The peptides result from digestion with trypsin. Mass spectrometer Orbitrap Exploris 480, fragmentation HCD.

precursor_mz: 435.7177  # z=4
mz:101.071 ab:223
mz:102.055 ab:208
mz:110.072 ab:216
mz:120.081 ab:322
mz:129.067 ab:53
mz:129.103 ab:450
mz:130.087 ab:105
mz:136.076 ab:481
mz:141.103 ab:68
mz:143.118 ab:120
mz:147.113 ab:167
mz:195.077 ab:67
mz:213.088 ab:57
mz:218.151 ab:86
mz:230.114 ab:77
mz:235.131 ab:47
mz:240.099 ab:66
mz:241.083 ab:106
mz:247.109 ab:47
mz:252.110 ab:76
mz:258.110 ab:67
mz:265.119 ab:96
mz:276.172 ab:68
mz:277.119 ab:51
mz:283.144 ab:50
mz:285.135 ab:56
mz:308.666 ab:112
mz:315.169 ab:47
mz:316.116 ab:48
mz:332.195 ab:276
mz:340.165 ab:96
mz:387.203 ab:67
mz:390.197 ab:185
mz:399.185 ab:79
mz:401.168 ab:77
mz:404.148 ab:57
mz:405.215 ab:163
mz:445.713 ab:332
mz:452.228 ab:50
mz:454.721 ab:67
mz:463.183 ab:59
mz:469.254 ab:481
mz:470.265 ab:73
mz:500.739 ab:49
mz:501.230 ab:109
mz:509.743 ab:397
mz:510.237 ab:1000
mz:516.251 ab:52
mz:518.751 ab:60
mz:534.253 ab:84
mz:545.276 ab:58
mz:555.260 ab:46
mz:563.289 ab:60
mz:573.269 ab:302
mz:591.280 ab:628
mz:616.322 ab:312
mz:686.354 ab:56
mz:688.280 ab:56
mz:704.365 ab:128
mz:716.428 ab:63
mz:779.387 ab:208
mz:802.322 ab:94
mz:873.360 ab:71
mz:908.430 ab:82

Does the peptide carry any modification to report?
Modifications to report: none.

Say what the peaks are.
147.113: y1 +K, 218.151: y2 +A, 332.195: y3 +N, 469.254: y4 +H, 235.131: y4^2, 616.322: y5 +F, 308.666: y5^2, 779.387: y6 +Y, 390.197: y6^2, 908.430: y7 +E, 454.721: y7^2, 518.751: y8^2 +Q, 276.172: b2 +KF, 405.215: b3 +E, 534.253: b4 +E, 591.280: b5 +G, 704.365: b6 +L, 129.103: y1-18, 130.087: y1-17, 315.169: y3-17, 452.228: y4-17, 445.713: y7-18^2, 509.743: y8-18^2, 510.237: y8-17^2, 387.203: b3-18, 516.251: b4-18, 573.269: b5-18, 686.354: b6-18, 563.289: a5, 230.114: int. QE-28, 240.099: int. QE-18, 252.110: int. HN, 258.110: int. QE, 277.119: int. FE, 285.135: int. FH, 316.116: int. EEG, 463.183: int. FEEG, 101.071: imm Q, 102.055: imm E, 110.072: imm H, 120.081: imm F, 136.076: imm Y

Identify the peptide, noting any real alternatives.
KFEEGLQEYFHNAK
P(correct): 99%

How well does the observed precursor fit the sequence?
+5.9 ppm, based on a calculated m/z of 435.7151.